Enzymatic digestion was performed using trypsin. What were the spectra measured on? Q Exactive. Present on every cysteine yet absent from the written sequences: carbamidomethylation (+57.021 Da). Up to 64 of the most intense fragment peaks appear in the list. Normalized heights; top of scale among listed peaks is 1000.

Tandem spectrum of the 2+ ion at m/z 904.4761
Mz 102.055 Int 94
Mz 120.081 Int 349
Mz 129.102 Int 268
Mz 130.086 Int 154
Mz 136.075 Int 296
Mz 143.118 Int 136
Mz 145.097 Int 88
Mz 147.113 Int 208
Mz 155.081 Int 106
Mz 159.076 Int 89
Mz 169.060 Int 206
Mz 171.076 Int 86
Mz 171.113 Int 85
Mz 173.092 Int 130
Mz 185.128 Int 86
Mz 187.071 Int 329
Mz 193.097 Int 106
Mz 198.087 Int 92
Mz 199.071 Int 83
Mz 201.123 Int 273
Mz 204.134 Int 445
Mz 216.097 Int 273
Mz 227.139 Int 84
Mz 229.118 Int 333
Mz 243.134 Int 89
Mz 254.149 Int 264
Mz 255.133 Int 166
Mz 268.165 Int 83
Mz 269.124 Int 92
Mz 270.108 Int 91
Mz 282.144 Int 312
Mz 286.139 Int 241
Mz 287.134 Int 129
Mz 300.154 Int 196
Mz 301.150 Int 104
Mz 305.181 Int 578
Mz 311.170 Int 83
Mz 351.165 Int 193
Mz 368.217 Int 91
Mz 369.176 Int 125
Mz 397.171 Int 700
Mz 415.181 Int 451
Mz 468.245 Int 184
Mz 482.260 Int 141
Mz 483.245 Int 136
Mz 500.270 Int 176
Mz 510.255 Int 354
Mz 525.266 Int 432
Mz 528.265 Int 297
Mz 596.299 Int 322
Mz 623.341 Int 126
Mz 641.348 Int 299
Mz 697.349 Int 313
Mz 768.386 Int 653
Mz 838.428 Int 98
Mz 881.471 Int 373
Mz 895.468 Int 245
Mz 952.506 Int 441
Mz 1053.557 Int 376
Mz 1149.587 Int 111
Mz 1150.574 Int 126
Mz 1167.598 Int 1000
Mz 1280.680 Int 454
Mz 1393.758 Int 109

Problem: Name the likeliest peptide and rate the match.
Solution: {"EGLDLLNTAIATAGYTGK": 0.99}

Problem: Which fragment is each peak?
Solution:
102.055 → a1
129.102 → y1-H2O
130.086 → y1-NH3
136.075 → imm(Y)
143.118 → int(GL-CO)
145.097 → int(TA-CO)
147.113 → y1
155.081 → int(TA-H2O)
159.076 → a2
169.060 → b2-H2O
171.113 → int(GL)
173.092 → int(TA)
185.128 → int(AI)
187.071 → b2
198.087 → int(NT-H2O)
201.123 → int(LD-CO)
204.134 → y2
216.097 → int(NT)
229.118 → int(LD)
269.124 → int(NTA-H2O)
282.144 → b3-H2O
286.139 → int(GLD)
287.134 → int(NTA)
300.154 → b3
301.150 → int(ATAG)
305.181 → y3
397.171 → b4-H2O
415.181 → b4
468.245 → y4
500.270 → a5
510.255 → b5-H2O
525.266 → y5
528.265 → b5
596.299 → y6
623.341 → b6-H2O
641.348 → b6
697.349 → y7
768.386 → y8
838.428 → b8-H2O
881.471 → y9
895.468 → prec-H2O 2+
952.506 → y10
1053.557 → y11
1149.587 → y12-H2O
1150.574 → y12-NH3
1167.598 → y12
1280.680 → y13
1393.758 → y14

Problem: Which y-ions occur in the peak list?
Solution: y1, y2, y3, y4, y5, y6, y7, y8, y9, y10, y11, y12, y13 and y14.